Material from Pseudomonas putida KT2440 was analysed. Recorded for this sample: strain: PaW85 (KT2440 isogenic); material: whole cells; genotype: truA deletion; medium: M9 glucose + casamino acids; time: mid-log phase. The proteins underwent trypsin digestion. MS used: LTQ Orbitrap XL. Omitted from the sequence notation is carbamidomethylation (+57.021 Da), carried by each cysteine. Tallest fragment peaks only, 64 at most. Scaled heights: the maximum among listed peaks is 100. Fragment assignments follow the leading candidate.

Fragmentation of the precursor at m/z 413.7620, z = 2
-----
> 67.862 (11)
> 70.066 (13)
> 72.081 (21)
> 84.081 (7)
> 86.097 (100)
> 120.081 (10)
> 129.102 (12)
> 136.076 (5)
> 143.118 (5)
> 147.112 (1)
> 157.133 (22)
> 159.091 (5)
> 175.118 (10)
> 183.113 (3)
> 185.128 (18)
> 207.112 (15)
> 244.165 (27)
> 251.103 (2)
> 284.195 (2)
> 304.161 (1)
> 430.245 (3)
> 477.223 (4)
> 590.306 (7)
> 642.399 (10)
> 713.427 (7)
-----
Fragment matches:
- 70.066: P immonium
- 72.081: V immonium
- 84.081: K-NH3 immonium
- 86.097: L/I immonium
- 129.102: y1-H2O
- 147.112: y1
- 157.133: a2
- 159.091: W immonium
- 185.128: b2
- 244.165: y2
- 284.195: b3
- 430.245: y3
- 642.399: y5
- 713.427: y6
Proposed peptides:
* LAVLWPK (almost certain)
Elemental formula: C42H67N9O8 | Calculated monoisotopic mass: 825.5113 Da | Intensity explained: 77% | Bonds covered: 6 of 6 | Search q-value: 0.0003 | Protein match: DNA polymerase III subunit alpha (dnaEA, Q88MG5) | Protein positions: 304-310 | Measured neutral mass: 825.509 Da | Residues whose order the peaks leave open: none